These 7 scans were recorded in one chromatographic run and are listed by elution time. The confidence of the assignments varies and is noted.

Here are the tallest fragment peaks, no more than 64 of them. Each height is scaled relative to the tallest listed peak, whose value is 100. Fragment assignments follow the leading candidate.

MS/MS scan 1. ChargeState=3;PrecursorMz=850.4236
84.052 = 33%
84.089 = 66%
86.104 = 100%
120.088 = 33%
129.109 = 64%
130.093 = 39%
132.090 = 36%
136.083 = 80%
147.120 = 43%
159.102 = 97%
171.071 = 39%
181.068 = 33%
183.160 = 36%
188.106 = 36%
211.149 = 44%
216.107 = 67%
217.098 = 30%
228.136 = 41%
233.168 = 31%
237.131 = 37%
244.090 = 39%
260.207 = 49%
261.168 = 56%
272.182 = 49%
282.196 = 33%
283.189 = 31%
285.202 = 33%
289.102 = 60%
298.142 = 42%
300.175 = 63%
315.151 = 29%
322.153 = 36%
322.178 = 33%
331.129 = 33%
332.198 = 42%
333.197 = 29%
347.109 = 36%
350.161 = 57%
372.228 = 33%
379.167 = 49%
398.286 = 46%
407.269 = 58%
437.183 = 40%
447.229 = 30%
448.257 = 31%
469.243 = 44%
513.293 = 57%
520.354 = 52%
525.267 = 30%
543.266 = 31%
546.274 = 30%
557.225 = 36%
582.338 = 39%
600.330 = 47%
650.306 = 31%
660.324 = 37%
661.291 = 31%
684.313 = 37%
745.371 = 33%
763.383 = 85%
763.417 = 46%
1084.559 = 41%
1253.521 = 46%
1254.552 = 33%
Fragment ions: 407.269 y3 +FLK, 520.354 y4 +L, 513.293 b5, 600.330 b6 +S
Proposed peptide: KGVIDSYC(cam)QSDVLNTYWLFLK (about even)

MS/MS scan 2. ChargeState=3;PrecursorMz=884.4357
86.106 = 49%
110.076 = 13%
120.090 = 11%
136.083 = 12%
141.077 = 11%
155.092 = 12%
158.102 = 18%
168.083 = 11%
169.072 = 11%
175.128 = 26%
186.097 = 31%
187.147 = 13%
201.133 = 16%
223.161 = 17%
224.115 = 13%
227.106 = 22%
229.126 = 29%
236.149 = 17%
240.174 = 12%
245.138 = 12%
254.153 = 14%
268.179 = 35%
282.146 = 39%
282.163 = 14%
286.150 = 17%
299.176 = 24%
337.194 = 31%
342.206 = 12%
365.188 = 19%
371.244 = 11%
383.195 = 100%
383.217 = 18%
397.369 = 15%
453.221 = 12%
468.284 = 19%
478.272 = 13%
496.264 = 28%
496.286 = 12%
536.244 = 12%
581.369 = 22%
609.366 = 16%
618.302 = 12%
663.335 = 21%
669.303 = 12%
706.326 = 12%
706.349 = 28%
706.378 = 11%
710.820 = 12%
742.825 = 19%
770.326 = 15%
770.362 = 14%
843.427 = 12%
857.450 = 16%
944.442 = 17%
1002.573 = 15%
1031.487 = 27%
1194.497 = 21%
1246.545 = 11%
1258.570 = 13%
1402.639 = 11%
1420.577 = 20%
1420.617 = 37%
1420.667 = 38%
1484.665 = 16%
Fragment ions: 453.221 y3 +YDR, 227.106 y3 2+, 770.362 y6 +GIM(ox), 1258.570 y10, 1484.665 y12 +PE, 742.825 y12 2+, 299.176 b3 +QGL, 843.427 y7-CH4SO, 1420.667 y12-CH4SO, 282.146 b3-NH3
Proposed peptide: QGLPGLDLIIFPEYSTHGIM(ox)YDR (about even)

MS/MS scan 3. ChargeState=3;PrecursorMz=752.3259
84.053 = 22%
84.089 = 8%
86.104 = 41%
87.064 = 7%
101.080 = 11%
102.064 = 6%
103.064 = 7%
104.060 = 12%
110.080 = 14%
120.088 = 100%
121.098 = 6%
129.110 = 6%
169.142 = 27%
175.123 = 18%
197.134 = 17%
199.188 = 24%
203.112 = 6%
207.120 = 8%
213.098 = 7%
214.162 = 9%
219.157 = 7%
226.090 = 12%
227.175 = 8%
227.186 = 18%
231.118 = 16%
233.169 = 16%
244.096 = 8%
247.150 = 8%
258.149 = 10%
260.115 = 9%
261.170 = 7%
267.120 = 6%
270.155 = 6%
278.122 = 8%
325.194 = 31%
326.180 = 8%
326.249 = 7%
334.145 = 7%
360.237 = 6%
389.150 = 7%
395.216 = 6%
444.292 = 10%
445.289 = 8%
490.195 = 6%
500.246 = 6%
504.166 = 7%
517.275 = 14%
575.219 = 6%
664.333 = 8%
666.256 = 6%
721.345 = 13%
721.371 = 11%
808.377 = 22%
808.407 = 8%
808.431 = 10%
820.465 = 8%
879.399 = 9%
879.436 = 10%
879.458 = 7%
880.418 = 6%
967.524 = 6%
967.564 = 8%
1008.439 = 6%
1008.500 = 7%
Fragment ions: 517.275 y4, 664.333 y5 +F, 721.371 y6 +G, 808.407 y7 +S, 879.436 y8 +A, 389.150 b3 +MQE, 666.256 b5 +NY, 500.246 y4-NH3
Proposed peptide: MQENYDAFFTEASGFLNDR (highly likely)

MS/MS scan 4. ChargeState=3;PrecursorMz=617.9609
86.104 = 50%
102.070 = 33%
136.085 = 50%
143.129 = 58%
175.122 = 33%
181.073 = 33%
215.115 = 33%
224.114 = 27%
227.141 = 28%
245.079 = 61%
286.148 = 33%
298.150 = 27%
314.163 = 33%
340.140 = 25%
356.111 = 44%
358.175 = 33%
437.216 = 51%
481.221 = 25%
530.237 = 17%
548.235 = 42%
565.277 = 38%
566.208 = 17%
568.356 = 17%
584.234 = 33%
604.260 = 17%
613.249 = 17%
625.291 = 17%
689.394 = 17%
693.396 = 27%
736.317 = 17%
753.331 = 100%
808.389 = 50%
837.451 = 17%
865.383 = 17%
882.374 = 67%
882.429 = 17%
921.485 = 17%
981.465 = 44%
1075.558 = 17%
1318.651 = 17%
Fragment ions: 175.122 y1 +R, 437.216 y3 +FD, 565.277 y4 +Q, 753.331 y6 +GM, 882.374 y7 +E, 981.465 y8 +V, 736.317 y6-NH3
Proposed peptide: GIEDELDVVEGMQFDR (highly likely)

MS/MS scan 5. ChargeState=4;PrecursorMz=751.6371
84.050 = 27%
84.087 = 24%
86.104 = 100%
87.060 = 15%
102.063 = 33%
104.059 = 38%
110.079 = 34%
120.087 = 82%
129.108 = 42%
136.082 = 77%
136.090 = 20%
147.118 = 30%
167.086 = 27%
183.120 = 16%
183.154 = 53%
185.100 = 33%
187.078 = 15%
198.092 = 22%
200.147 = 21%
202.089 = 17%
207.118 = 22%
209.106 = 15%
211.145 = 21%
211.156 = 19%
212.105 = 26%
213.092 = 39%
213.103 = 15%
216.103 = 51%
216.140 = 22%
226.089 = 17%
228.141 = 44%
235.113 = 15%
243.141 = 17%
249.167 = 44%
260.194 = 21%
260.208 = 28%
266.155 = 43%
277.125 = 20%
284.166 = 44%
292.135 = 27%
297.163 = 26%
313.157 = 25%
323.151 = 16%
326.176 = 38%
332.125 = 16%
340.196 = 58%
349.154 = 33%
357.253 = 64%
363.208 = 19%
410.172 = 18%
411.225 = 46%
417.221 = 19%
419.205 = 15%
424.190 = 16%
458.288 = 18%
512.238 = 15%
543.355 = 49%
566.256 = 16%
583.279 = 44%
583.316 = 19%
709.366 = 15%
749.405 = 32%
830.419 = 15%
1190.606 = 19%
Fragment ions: 260.194 y2 +LK, 357.253 y3 +P, 458.288 y4 +T, 749.405 y6 +YQ, 1190.606 y10, 512.238 b5-H2O, 583.279 b6-H2O
Proposed peptide: NSINTAPLEALNAYLLDPNTEYQTPLK (about even); or NSINTAPLEALNAYLIDPNTEYQTPLK (less likely)

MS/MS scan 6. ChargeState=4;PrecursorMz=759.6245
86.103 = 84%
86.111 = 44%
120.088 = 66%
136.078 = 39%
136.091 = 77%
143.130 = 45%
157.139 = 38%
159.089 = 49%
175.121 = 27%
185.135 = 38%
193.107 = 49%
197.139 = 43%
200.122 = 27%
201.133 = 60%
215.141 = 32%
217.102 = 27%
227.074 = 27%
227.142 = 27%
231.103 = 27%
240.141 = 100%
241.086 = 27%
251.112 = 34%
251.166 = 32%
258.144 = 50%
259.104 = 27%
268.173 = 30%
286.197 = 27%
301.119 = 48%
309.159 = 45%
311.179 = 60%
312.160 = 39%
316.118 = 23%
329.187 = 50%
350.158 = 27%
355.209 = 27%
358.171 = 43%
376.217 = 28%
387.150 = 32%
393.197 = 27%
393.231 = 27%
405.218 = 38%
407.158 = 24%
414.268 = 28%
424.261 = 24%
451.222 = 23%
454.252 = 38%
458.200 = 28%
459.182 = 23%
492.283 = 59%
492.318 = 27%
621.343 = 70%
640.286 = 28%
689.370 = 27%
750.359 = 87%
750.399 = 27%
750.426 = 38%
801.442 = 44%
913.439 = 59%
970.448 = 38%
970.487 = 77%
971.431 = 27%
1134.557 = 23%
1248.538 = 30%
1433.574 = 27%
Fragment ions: 175.121 y1 +R, 393.231 y3 +FA, 492.283 y4 +V, 621.343 y5 +E, 913.439 y7 +YE, 970.448 y8 +G, 1248.538 y10 +DY, 258.144 b3 +GLS, 329.187 b4 +A, 424.261 b5-H2O, 136.078 immonium Y
Proposed peptide: GLSAISLSTDTSALTAIANDYGYEEVFAR (about even); or GLSALSLSTDTSALTAIANDYGYEEVFAR (about even)

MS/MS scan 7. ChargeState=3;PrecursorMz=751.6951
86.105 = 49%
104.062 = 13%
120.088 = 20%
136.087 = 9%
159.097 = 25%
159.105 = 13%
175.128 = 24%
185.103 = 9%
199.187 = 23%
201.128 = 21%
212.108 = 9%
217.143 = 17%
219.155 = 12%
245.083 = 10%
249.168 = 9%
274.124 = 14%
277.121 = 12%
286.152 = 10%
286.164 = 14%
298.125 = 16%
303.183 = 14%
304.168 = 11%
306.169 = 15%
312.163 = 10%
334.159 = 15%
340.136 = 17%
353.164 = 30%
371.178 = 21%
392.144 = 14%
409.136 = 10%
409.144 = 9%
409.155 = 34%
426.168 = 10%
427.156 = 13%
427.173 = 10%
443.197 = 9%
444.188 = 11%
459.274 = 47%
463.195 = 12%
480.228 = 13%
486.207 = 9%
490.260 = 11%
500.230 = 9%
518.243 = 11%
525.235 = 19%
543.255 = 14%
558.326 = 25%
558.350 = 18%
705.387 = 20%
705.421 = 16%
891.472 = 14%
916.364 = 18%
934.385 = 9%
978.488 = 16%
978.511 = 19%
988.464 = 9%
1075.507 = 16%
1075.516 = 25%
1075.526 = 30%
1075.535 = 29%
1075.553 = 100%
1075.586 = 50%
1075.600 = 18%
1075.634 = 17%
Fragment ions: 303.183 y3 +AGR, 459.274 y5 +GV, 558.326 y6 +V, 891.472 y8 +WF, 978.511 y9 +S, 1075.553 y10 +P, 444.188 b4, 543.255 b5 +V, 934.385 b8 +FED, 286.152 y3-NH3, 426.168 b4-H2O, 427.156 b4-NH3, 525.235 b5-H2O, 916.364 b8-H2O, 392.144 internal FED
Proposed peptide: QNNSVFEDMIPSWFVGVAGR (highly likely)

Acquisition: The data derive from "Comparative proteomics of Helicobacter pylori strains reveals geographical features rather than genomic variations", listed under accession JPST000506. Sample details: organism: Helicobacter pylori. Peptides were produced with trypsin as the protease.